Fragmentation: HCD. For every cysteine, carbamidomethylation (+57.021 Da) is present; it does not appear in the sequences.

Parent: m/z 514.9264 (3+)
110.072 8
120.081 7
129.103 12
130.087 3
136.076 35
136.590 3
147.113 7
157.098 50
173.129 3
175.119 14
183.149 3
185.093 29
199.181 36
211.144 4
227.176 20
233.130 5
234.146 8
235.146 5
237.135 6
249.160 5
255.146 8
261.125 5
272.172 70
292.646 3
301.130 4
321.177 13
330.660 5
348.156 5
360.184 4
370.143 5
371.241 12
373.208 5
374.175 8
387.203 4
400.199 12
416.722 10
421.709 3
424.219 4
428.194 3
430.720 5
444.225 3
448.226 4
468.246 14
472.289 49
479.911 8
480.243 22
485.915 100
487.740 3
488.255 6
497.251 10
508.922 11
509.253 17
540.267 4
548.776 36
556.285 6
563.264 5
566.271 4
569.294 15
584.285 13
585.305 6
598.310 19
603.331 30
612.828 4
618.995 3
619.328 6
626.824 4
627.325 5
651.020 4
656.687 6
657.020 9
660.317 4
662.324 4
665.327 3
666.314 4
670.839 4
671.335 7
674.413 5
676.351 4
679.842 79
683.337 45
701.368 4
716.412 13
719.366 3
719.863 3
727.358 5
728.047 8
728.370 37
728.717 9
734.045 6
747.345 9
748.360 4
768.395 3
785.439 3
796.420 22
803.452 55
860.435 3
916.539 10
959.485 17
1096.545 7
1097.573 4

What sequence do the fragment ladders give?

With a charge of 3+, the precursor at m/z 514.9264 amounts to 1541.757 Da as a neutral molecule.

y series (read from the C-terminus; start 19.018, water plus a proton):
y1 147.113: +128.095 = K
y2 234.146: +87.033 = S
y3 321.177: +87.031 = S
y4 468.246: +147.069 = F
y5 569.294: +101.048 = T
y6 683.337: +114.043 = N
y7 796.420: +113.083 = L/I
y8 959.485: +163.065 = Y
y9 1096.545: +137.060 = H
Going from the last y ion to the whole peptide (MH+): 446.22 = a stretch of undetermined residues

Reading the b ions from the N-terminus, with a proton (1.007) as the start:
b2 185.093: +184.086 = possibly P + S (order not shown)
b3 348.156: +163.063 = Y
b5 584.285: +236.129 = possibly H + V (order not shown)
b6 747.345: +163.060 = Y
b7 860.435: +113.090 = L/I

Given the precursor mass, the b ion at 348.156 and the y ion at 1096.545 break bonds that are 99.07 apart: V

That gives [184.086 Da]YVHYLNTFSSK; these steps do not settle the rest. Any L could be I.

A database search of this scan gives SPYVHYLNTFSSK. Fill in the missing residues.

184.086: SP, 184.085 by calculation
Total: 1541.751 Da calculated, 1541.757 Da from the precursor.

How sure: 0.99
Annotated peaks: immonium H at 110.07, immonium F at 120.08, y1-H2O at 129.10, y1-NH3 at 130.09, immonium Y at 136.08, y1 at 147.11, a2 at 157.10, b2 at 185.09, internal PY-CO at 233.13, y2 at 234.15, internal VH at 237.14, internal PY at 261.13, b5^2+ at 292.65, internal HY at 301.13, y3 at 321.18, b3 at 348.16, b6^2+ at 374.18, internal YVH at 400.20, b7^2+ at 430.72, y4 at 468.25, y8^2+ at 480.24, y12^3+ at 485.92, b8^2+ at 487.74, internal PYVH at 497.25, p-H2O^3+ at 508.92, p-NH3^3+ at 509.25, y9-NH3^2+ at 540.27, y9^2+ at 548.78, a5 at 556.29, internal YVHY at 563.26, b5-H2O at 566.27, y5 at 569.29, b5 at 584.29, y10^2+ at 598.31, internal PYVHY at 660.32, y6-H2O at 665.33, y6-NH3 at 666.31, y11-H2O^2+ at 670.84, y11-NH3^2+ at 671.34, y11^2+ at 679.84, y6 at 683.34, y12-H2O^2+ at 719.37, y12-H2O^2+ 13C at 719.86, y12^2+ at 728.37, b6 at 747.35, y7 at 796.42, b7 at 860.44, y8 at 959.49, y9 at 1096.55